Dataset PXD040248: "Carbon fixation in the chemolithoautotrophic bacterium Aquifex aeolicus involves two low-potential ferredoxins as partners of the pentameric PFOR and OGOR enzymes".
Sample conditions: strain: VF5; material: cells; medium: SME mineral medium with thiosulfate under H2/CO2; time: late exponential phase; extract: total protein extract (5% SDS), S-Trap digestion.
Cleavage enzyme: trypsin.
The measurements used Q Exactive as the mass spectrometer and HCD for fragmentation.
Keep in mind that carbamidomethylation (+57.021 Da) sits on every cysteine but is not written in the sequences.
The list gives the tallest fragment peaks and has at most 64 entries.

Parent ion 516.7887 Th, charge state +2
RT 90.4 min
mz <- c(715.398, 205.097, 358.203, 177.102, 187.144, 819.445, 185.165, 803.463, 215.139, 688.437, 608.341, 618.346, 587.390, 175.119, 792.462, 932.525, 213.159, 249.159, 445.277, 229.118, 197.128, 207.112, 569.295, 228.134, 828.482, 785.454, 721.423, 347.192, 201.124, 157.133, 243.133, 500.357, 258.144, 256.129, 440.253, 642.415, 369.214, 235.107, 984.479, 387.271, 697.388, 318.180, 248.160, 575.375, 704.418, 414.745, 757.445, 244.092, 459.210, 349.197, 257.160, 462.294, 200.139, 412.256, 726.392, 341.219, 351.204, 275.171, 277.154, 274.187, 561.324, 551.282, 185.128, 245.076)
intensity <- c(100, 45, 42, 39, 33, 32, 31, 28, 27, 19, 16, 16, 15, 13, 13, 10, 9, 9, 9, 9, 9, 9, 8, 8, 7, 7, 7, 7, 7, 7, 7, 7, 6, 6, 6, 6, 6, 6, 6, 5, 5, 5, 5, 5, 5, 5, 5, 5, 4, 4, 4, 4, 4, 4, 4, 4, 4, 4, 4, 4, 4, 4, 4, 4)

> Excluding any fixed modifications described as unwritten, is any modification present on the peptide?
No, there is none to report.

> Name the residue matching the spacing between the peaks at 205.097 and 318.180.
The step is 113.083; leucine or isoleucine (L/I) has residue mass 113.084 and matches it.

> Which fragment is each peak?
715.398: y7
205.097: b2
358.203: y7^2
177.102: a2
618.346: y6
569.295: int(PGTIAE)
828.482: y8
347.192: y3
258.144: y2-H2O
256.129: int(PGT)
440.253: int(PGTIA)
369.214: int(LPGT)
697.388: y7-H2O
318.180: b3
414.745: y8^2
349.197: y7-H2O^2
561.324: y5

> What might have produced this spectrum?
GFLPGTIAEK (99%)

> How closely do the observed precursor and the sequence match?
The error is -2.2 ppm, given a calculated m/z of 516.7898.

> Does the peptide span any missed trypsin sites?
Zero.